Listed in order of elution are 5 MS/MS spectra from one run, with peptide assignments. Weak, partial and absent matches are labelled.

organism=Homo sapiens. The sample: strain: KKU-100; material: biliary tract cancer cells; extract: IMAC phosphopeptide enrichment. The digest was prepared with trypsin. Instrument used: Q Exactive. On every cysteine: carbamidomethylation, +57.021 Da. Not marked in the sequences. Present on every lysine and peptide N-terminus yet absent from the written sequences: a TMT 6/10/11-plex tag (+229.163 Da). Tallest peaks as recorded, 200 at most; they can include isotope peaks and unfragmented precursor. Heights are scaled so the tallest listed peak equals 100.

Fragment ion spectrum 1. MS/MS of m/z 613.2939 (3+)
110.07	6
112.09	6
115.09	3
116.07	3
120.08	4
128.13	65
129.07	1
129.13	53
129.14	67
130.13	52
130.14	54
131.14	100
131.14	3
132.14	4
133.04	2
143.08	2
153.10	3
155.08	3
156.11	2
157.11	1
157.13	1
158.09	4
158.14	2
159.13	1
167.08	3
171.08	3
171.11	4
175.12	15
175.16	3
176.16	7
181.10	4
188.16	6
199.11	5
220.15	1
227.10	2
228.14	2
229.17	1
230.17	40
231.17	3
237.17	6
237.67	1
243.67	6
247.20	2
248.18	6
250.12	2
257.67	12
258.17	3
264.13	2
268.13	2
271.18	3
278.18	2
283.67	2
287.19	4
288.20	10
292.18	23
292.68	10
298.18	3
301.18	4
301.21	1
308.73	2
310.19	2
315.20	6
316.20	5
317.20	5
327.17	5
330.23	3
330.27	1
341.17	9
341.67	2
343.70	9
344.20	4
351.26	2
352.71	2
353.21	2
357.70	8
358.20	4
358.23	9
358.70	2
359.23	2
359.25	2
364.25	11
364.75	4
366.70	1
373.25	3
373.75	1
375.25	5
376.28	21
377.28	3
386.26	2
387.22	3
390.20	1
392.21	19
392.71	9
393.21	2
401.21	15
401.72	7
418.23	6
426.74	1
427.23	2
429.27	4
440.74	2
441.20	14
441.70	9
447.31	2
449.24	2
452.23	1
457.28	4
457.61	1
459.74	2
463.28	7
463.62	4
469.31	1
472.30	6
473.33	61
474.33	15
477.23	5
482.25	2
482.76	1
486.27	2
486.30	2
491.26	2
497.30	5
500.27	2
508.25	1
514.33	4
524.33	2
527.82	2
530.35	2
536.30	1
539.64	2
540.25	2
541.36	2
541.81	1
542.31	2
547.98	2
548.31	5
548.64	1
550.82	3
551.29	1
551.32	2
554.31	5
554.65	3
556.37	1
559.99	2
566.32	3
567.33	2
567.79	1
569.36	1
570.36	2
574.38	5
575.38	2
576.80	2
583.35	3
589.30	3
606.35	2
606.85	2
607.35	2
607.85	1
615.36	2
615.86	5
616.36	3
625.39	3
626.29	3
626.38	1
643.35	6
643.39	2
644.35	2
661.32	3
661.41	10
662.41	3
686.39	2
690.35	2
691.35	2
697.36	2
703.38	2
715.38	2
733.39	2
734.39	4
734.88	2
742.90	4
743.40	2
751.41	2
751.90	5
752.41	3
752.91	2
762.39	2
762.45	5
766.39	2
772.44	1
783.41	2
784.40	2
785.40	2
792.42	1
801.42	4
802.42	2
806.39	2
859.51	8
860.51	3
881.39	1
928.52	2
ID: QRS[+79.9663]MS[+79.9663]PTSTPK, probability 98%
Mods: phosphorylation on S3 and phosphorylation on S5
Mass error: -0.7 ppm
Explained intensity: 60%
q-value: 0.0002
Precursor neutral mass: 1836.860 Da
Identified fragments: 376.28 = y1; 473.33 = y2; 237.17 = y2²⁺; 574.38 = y3; 661.41 = y4; 762.45 = y5; 859.51 = y6; 358.23 = b1; 514.33 = b2; 257.67 = b2²⁺; 341.17 = b3²⁺; 556.37 = y3-H2O; 643.39 = y4-H2O; 928.52 = y7-H3PO4; 497.30 = b2-NH3; 583.35 = b3-H3PO4; 292.18 = b3-H3PO4²⁺; 357.70 = b4-H3PO4²⁺; 881.39 = b5-H3PO4; 441.20 = b5-H3PO4²⁺; 540.25 = b7-H3PO4²⁺; 330.23 = a1; 112.09 = imm R-NH3; 230.17 = cleaved tag; 128.13 = reporter ion; 129.13 = reporter ion; 129.14 = reporter ion; 130.13 = reporter ion; 130.14 = reporter ion; 131.14 = reporter ion; 131.14 = reporter ion; 132.14 = reporter ion+i; 231.17 = cleaved tag+i; 237.67 = y2²⁺+i; 258.17 = b2²⁺+i; 292.68 = b3-H3PO4²⁺+i; 341.67 = b3²⁺+i; 358.20 = b4-H3PO4²⁺+i; 358.70 = b4-H3PO4²⁺+2i; 359.23 = b1+i; 377.28 = y1+i; 441.70 = b5-H3PO4²⁺+i; 474.33 = y2+i; 575.38 = y3+i; 662.41 = y4+i; 860.51 = y6+i

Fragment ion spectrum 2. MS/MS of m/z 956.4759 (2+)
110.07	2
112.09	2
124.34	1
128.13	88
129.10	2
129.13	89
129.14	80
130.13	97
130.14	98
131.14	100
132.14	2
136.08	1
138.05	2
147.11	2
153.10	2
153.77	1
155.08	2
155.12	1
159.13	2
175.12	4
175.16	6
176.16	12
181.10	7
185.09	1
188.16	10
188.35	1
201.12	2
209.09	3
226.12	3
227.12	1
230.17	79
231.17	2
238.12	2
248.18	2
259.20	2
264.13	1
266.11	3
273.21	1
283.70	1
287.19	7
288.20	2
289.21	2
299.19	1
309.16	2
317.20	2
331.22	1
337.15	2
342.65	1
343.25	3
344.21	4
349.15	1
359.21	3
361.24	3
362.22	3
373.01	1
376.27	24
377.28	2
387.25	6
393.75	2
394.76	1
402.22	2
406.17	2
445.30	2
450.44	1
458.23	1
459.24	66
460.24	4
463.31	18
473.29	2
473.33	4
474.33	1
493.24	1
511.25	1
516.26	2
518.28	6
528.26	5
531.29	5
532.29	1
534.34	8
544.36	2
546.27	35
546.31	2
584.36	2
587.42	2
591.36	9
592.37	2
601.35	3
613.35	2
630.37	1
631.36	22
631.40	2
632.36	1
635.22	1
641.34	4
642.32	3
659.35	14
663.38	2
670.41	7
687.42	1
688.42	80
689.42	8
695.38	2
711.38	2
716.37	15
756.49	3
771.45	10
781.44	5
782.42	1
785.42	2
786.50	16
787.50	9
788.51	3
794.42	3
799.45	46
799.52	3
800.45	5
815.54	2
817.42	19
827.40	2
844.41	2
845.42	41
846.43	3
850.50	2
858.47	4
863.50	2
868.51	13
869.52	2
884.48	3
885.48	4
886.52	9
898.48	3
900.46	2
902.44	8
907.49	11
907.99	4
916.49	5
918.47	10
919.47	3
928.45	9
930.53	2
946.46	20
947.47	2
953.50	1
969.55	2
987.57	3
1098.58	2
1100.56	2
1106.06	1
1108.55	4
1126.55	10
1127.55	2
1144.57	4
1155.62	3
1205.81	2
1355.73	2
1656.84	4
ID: GGDSIGETPT[+79.9663]PGASK, probability 98%
Mods: phosphorylation on T10
Mass error: -1.0 ppm
Explained intensity: 78%
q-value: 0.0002
Precursor neutral mass: 1910.937 Da
Identified fragments: 376.27 = y1; 463.31 = y2; 534.34 = y3; 591.36 = y4; 688.42 = y5; 287.19 = b1; 344.21 = b2; 459.24 = b3; 546.27 = b4; 659.35 = b5; 716.37 = b6; 845.42 = b7; 946.46 = b8; 445.30 = y2-H2O; 670.41 = y5-H2O; 771.45 = y6-H3PO4; 868.51 = y7-H3PO4; 969.55 = y8-H3PO4; 1155.62 = y10-H3PO4; 1355.73 = y12-H3PO4; 528.26 = b4-H2O; 641.34 = b5-H2O; 827.40 = b7-H2O; 928.45 = b8-H2O; 1126.55 = b10-H3PO4; 259.20 = a1; 518.28 = a4; 631.36 = a5; 817.42 = a7; 918.47 = a8; 907.49 = prec-H3PO4²⁺; 155.08 = internal-PG; 201.12 = internal-SI; 226.12 = internal-PGA; 230.17 = cleaved tag; 128.13 = reporter ion; 129.13 = reporter ion; 129.14 = reporter ion; 130.13 = reporter ion; 130.14 = reporter ion; 131.14 = reporter ion; 132.14 = reporter ion+i; 231.17 = cleaved tag+i; 377.28 = y1+i; 460.24 = b3+i; 592.37 = y4+i; 632.36 = a5+i; 689.42 = y5+i; 846.43 = b7+i; 907.99 = prec-H3PO4²⁺+i; 919.47 = a8+i; 947.47 = b8+i; 1127.55 = b10-H3PO4+i

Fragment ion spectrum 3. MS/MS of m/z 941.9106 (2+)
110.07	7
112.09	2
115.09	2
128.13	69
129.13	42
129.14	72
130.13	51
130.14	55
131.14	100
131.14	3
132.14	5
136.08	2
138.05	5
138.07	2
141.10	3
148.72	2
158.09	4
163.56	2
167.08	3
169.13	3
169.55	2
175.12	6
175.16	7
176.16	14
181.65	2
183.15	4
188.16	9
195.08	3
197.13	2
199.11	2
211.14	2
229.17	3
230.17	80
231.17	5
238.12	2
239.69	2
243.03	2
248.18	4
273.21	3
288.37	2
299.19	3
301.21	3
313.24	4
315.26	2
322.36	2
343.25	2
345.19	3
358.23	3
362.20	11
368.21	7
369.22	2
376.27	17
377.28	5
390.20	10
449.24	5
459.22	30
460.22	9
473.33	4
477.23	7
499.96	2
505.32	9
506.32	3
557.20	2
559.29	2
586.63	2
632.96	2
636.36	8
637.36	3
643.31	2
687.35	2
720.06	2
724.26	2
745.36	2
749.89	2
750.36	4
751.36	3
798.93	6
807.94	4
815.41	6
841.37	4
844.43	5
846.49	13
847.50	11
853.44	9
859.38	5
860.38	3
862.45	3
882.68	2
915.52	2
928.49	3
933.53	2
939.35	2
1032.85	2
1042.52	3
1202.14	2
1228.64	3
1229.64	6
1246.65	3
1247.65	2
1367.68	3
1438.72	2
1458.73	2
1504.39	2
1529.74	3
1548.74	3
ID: CS[+79.9663]PSES[+79.9663]PLMEK, probability 95%
Mods: phosphorylation on S2 and phosphorylation on S6
Mass error: +0.3 ppm
Explained intensity: 71%
Precursor neutral mass: 1881.807 Da
Identified fragments: 376.27 = y1; 505.32 = y2; 636.36 = y3; 846.49 = y5; 390.20 = b1; 557.20 = b2; 915.52 = y6-H3PO4; 1228.64 = y9-H3PO4; 459.22 = b2-H3PO4; 643.31 = b4-H3PO4; 939.35 = b6-H3PO4; 362.20 = a1; 230.17 = cleaved tag; 128.13 = reporter ion; 129.13 = reporter ion; 129.14 = reporter ion; 130.13 = reporter ion; 130.14 = reporter ion; 131.14 = reporter ion; 131.14 = reporter ion; 132.14 = reporter ion+i; 231.17 = cleaved tag+i; 377.28 = y1+i; 460.22 = b2-H3PO4+i; 506.32 = y2+i; 637.36 = y3+i; 847.50 = y5+i

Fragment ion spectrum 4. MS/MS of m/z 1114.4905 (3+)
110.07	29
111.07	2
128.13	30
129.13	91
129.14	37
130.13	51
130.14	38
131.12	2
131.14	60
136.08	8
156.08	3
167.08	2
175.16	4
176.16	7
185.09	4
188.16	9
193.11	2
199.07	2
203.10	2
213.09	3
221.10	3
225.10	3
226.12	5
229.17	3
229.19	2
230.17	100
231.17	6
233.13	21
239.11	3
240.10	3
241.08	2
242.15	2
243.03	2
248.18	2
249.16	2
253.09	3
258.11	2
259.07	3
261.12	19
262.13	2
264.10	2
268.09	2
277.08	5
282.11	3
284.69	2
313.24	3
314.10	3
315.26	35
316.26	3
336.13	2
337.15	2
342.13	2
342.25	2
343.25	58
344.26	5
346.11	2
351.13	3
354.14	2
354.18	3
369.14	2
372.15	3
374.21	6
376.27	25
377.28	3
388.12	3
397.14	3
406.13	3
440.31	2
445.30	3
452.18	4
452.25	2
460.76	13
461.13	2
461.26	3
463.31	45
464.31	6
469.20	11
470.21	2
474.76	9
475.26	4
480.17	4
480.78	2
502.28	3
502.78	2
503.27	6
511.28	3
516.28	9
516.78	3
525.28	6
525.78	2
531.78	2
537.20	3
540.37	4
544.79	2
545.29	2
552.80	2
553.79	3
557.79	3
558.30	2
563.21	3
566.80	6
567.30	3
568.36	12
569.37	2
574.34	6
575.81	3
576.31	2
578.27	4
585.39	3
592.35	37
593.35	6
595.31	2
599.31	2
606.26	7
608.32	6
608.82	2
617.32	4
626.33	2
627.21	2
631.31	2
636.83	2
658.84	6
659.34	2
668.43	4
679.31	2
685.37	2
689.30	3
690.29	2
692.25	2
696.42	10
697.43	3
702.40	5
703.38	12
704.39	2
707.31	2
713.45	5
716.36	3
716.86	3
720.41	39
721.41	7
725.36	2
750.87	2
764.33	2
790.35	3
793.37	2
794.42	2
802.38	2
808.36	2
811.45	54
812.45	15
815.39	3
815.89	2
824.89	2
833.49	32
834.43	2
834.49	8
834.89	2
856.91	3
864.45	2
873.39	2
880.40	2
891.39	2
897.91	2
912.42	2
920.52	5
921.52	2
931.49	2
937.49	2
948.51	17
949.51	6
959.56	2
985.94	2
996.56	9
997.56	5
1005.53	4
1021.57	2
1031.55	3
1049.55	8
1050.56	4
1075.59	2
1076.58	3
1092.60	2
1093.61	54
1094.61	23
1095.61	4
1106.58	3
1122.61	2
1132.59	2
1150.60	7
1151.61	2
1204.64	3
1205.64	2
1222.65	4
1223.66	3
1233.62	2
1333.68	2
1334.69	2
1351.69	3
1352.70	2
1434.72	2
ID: LPQQDHTTT[+79.9663]TDS[+79.9663]EM[+15.9949]EEPYLQESK, probability 40%; alternatively LPQQDHTTTT[+79.9663]DS[+79.9663]EM[+15.9949]EEPYLQESK, probability 30%; alternatively LPQQDHTTT[+79.9663]T[+79.9663]DSEM[+15.9949]EEPYLQESK, probability 20%
Precursor neutral mass: 3340.450 Da
Identified fragments (top candidate): 376.27 = y1; 463.31 = y2; 592.35 = y3; 720.41 = y4; 833.49 = y5; 996.56 = y6; 1093.61 = y7; 1222.65 = y8; 1351.69 = y9; 343.25 = b1; 440.31 = b2; 568.36 = b3; 696.42 = b4; 811.45 = b5; 948.51 = b6; 474.76 = b6²⁺; 1049.55 = b7; 525.28 = b7²⁺; 1150.60 = b8; 575.81 = b8²⁺; 445.30 = y2-H2O; 574.34 = y3-H2O; 702.40 = y4-H2O; 703.38 = y4-NH3; 1075.59 = y7-H2O; 1076.58 = y7-NH3; 1204.64 = y8-H2O; 1333.68 = y9-H2O; 1434.72 = y10-CH4SO; 794.42 = b5-NH3; 931.49 = b6-NH3; 1031.55 = b7-H2O; 516.28 = b7-H2O²⁺; 1132.59 = b8-H2O; 566.80 = b8-H2O²⁺; 617.32 = b9-H3PO4²⁺; 1334.69 = b10-H3PO4; 725.36 = b11-H3PO4²⁺; 873.39 = b13-H3PO4²⁺; 315.26 = a1; 540.37 = a3; 668.43 = a4; 920.52 = a6; 1021.57 = a7; 1122.61 = a8; 185.09 = internal-TT-H2O; 203.10 = internal-TT; 221.10 = internal-HT-H2O; 225.10 = internal-DH-CO; 226.12 = internal-PQ; 233.13 = internal-PY-CO; 239.11 = internal-HT; 240.10 = internal-QE-H2O; 242.15 = internal-LQ; 253.09 = internal-DH; 258.11 = internal-QE; 259.07 = internal-EM[+15.9949]-H2O; 261.12 = internal-PY; 277.08 = internal-EM[+15.9949]; 336.13 = internal-DHT-H2O; 354.14 = internal-DHT; 354.18 = internal-PQQ; 372.15 = internal-QQD; 374.21 = internal-PYL; 388.12 = internal-EM[+15.9949]E-H2O; 406.13 = internal-EM[+15.9949]E; 469.20 = internal-PQQD; 606.26 = internal-PQQDH; 631.31 = internal-PYLQE; 707.31 = internal-PQQDHT; 110.07 = imm H; 136.08 = imm Y; 230.17 = cleaved tag; 128.13 = reporter ion; 129.13 = reporter ion; 129.14 = reporter ion; 130.13 = reporter ion; 130.14 = reporter ion; 131.14 = reporter ion; 111.07 = imm H+i; 231.17 = cleaved tag+i; 262.13 = internal-PY+i; 316.26 = a1+i; 344.26 = b1+i; 377.28 = y1+i; 464.31 = y2+i; 470.21 = internal-PQQD+i; 475.26 = b6²⁺+i; 516.78 = b7-H2O²⁺+i; 525.78 = b7²⁺+i; 567.30 = b8-H2O²⁺+i; 569.37 = b3+i; 576.31 = b8²⁺+i; 593.35 = y3+i; 697.43 = b4+i; 704.39 = y4-NH3+i; 721.41 = y4+i; 812.45 = b5+i; 834.49 = y5+i; 921.52 = a6+i; 949.51 = b6+i; 997.56 = y6+i; 1050.56 = b7+i; 1094.61 = y7+i; 1095.61 = y7+2i; 1151.61 = b8+i; 1205.64 = y8-H2O+i; 1223.66 = y8+i; 1352.70 = y9+i

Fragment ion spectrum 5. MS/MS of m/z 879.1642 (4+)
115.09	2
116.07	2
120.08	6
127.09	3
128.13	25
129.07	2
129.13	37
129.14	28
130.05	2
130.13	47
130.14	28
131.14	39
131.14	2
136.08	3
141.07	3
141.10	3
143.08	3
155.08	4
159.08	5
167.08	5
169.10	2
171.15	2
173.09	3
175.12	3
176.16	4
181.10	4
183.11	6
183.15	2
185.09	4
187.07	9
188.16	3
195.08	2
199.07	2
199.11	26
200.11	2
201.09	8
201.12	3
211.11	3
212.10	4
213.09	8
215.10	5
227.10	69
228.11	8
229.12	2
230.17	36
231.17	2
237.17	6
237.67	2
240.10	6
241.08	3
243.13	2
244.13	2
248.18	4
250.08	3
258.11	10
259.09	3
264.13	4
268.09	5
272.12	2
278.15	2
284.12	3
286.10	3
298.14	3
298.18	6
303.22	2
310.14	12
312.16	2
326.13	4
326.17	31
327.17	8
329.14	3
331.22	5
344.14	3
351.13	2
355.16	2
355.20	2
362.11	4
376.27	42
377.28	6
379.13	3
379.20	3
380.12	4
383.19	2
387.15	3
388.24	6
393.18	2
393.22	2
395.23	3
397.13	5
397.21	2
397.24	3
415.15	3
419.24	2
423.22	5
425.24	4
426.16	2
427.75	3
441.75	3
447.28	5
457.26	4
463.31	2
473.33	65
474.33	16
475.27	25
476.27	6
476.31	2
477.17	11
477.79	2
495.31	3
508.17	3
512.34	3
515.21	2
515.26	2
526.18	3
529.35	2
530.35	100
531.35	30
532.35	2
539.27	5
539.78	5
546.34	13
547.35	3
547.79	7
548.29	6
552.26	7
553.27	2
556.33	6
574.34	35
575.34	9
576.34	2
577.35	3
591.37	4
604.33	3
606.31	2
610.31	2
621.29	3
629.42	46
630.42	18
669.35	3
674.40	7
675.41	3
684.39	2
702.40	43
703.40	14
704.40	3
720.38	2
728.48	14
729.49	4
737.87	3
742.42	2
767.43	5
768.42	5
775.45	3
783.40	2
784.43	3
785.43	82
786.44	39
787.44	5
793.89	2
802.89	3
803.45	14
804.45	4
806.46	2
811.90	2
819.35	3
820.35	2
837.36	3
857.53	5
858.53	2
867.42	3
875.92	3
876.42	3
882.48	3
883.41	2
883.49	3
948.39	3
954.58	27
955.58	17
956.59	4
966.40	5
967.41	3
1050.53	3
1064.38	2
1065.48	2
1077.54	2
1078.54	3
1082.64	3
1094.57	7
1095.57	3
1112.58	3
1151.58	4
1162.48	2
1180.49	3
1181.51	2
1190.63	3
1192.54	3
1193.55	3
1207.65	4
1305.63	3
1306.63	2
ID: TGSVQT[+79.9663]PPDLES[+79.9663]SEEVDAAEGAPEVVGPK, probability 55%; alternatively TGSVQT[+79.9663]PPDLESS[+79.9663]EEVDAAEGAPEVVGPK, probability 45%
Precursor neutral mass: 3512.628 Da
Identified fragments (top candidate): 376.27 = y1; 473.33 = y2; 237.17 = y2²⁺; 530.35 = y3; 629.42 = y4; 728.48 = y5; 857.53 = y6; 954.58 = y7; 477.79 = y7²⁺; 1082.64 = y9; 784.43 = y14²⁺; 331.22 = b1; 388.24 = b2; 475.27 = b3; 574.34 = b4; 702.40 = b5; 883.41 = b6; 1192.54 = b9; 1305.63 = b10; 512.34 = y3-H2O; 457.26 = b3-H2O; 556.33 = b4-H2O; 684.39 = b5-H2O; 785.43 = b6-H3PO4; 882.48 = b7-H3PO4; 1094.57 = b9-H3PO4; 1207.65 = b10-H3PO4; 303.22 = a1; 447.28 = a3; 546.34 = a4; 674.40 = a5; 115.09 = internal-AA-CO; 127.09 = internal-GP-CO; 129.07 = internal-GA; 141.10 = internal-AP-CO; 143.08 = internal-AA; 155.08 = internal-GP; 159.08 = internal-DA-CO; 169.10 = internal-AP; 173.09 = internal-AE-CO; 185.09 = internal-PD-CO; 187.07 = internal-DA; 199.11 = internal-PE-CO; 201.09 = internal-AE; 201.12 = internal-DL-CO; 213.09 = internal-PD; 215.10 = internal-VD; 227.10 = internal-PE; 229.12 = internal-DL; 241.08 = internal-EE-H2O; 243.13 = internal-LE; 244.13 = internal-GSV; 258.11 = internal-DAA; 259.09 = internal-EE; 272.12 = internal-AAE; 298.14 = internal-APE; 310.14 = internal-PPD; 326.13 = internal-EVD-H2O; 326.17 = internal-PDL; 329.14 = internal-AAEG; 344.14 = internal-EVD; 355.16 = internal-EGAP; 387.15 = internal-DAAE; 397.21 = internal-APEV; 423.22 = internal-PPDL; 425.24 = internal-PEVV; 552.26 = internal-PPDLE; 230.17 = cleaved tag; 128.13 = reporter ion; 129.13 = reporter ion; 129.14 = reporter ion; 130.13 = reporter ion; 130.14 = reporter ion; 131.14 = reporter ion; 131.14 = reporter ion; 200.11 = internal-PE-CO+i; 228.11 = internal-PE+i; 231.17 = cleaved tag+i; 237.67 = y2²⁺+i; 327.17 = internal-PDL+i; 377.28 = y1+i; 474.33 = y2+i; 476.27 = b3+i; 531.35 = y3+i; 532.35 = y3+2i; 547.35 = a4+i; 553.27 = internal-PPDLE+i; 575.34 = b4+i; 576.34 = b4+2i; 630.42 = y4+i; 675.41 = a5+i; 703.40 = b5+i; 704.40 = b5+2i; 729.49 = y5+i; 786.44 = b6-H3PO4+i; 787.44 = b6-H3PO4+2i; 858.53 = y6+i; 883.49 = b7-H3PO4+i; 955.58 = y7+i; 956.59 = y7+2i; 1095.57 = b9-H3PO4+i; 1193.55 = b9+i; 1306.63 = b10+i